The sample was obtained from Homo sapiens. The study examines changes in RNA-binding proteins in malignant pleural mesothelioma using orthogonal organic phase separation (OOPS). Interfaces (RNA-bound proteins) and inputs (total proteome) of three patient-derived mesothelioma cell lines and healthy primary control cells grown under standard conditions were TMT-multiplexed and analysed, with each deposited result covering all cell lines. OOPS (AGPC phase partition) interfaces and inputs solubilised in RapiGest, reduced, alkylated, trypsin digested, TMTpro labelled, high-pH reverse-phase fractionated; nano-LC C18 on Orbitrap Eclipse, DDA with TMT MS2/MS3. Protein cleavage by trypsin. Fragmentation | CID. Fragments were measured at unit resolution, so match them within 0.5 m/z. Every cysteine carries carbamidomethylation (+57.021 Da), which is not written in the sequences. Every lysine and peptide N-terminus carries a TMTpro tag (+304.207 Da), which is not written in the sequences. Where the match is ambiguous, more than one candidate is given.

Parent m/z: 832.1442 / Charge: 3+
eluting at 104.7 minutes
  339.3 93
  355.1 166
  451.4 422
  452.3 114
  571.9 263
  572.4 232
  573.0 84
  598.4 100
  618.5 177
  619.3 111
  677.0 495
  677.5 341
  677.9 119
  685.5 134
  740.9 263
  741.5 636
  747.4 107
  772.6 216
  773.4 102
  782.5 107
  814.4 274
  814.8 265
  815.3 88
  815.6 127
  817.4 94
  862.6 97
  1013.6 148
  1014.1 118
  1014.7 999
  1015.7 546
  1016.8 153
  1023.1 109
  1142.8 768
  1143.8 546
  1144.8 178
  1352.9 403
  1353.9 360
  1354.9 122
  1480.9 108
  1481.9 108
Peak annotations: {"y1": 451.4, "y1 iso1": 452.3, "y7^2": 571.9, "y2": 598.4, "b3": 618.5, "b10^2": 677.0, "y3": 685.5, "y10^2": 740.9, "y4": 772.6, "y4 iso1": 773.4, "b16-H2O^2": 1013.6, "b7": 1014.7, "b7 iso1": 1015.7, "y7": 1142.8, "y7 iso1": 1143.8, "b10": 1352.9, "b10 iso1": 1353.9, "y10": 1480.9, "y10 iso1": 1481.9}
Assignment: EALPVSLPQIPCLSSFK
Match confidence: very strong
PTMs: only the fixed ones
Chemical formula: C102[13C]14H190N22[15N]4O31S
Theoretical neutral mass: 2493.4162 Da
Precursor mass error: -2.2 ppm
Share of listed intensity explained: 63%
Precursor neutral mass: 2493.411 Da
Order taken from the database: E1-L3, P4-L7, P8-I10, P11-L13